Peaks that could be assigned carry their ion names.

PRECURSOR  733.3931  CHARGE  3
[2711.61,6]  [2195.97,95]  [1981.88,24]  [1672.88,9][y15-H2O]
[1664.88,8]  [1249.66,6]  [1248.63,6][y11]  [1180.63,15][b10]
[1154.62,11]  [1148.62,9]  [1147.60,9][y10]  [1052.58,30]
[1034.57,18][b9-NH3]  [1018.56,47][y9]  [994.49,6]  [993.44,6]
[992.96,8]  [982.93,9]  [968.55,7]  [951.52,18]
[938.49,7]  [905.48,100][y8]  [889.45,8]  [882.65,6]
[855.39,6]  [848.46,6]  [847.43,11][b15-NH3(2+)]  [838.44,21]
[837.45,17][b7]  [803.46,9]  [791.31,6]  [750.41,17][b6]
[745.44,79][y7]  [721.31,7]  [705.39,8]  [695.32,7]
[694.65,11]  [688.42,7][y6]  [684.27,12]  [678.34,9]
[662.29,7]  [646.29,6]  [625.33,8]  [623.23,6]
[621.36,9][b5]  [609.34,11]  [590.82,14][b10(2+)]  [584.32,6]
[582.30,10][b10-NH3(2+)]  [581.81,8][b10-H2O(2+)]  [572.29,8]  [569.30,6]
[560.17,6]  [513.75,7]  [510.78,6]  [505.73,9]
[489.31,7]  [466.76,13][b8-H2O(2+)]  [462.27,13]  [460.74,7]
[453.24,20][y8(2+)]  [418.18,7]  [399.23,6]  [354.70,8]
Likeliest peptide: HKEILESITELC[Carbamidomethyl]GSLVELK [0.99]
PTMs: carbamidomethylation on C12
Chemical formula: C96H164N24O32S
Calculated mass: 2197.1664 Da
Precursor error: -4.1 ppm
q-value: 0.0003
Protein match: Coiled-coil domain-containing protein 141 (Ccdc141, E9Q8Q6)
Residues: 1097-1115
Taxon: Mus musculus
Neutral mass: 2197.157 Da
Order not shown by the fragments: H1-L5, S14-K19

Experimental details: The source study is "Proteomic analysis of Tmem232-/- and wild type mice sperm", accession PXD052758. Organism(s): Mus musculus. Sperm lysed in 8 M urea with protease inhibitors, sonicated, BCA-quantified, trypsin-digested, TMT-labelled; UPLC coupled to timsTOF Pro; MaxQuant search against UniProt mouse. Sample conditions: material: sperm from caudal epididymis; time: 8 weeks old; multiplexed genotypes: Tmem232 knockout and wild type. Protease used: trypsin. Mass spectrometer: timsTOF Pro. The peak lists were processed by MaxQuant, which moves fragments of known charge to their 1+ m/z.